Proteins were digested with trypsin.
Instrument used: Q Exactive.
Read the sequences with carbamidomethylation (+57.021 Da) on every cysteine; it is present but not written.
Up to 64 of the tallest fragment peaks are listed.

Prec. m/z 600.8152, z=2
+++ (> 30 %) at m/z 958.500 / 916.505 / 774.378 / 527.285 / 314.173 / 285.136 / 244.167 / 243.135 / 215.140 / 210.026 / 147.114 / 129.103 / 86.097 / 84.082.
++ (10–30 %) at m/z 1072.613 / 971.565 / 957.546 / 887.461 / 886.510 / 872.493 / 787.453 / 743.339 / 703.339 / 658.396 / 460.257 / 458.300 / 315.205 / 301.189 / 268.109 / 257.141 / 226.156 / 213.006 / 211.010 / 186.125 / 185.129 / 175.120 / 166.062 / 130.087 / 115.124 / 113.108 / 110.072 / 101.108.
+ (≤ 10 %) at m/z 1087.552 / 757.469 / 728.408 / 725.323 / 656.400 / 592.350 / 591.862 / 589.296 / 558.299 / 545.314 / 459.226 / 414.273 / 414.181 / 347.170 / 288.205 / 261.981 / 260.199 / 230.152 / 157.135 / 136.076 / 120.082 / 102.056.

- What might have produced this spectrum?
  1. LEALANELGDR - almost certain, 99%

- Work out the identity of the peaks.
  m/z 175.120: y1+ +R
m/z 347.170: y3+ +GD
m/z 460.257: y4+ +L
m/z 589.296: y5+ +E
m/z 703.339: y6+ +N
m/z 774.378: y7+ +A
m/z 887.461: y8+ +L
m/z 958.500: y9+ +A
m/z 1087.552: y10+ +E
m/z 243.135: b2+ +LE
m/z 314.173: b3+ +A
m/z 215.140: a2+
m/z 86.097: imm. L/I
m/z 102.056: imm. E
Likely also present: KTVDVLMVAPK, charge 2, m/z 600.85; its peaks: y1+ 147.114, b2+ 230.152, y2+ 244.167, y3+ 315.205, y4+ 414.273, y5+ 545.314, b6+ 656.400, y6+ 658.396, y7+ 757.469, y8+ 872.493, b8+ 886.510, b9+ 957.546, y9+ 971.565, y10+ 1072.613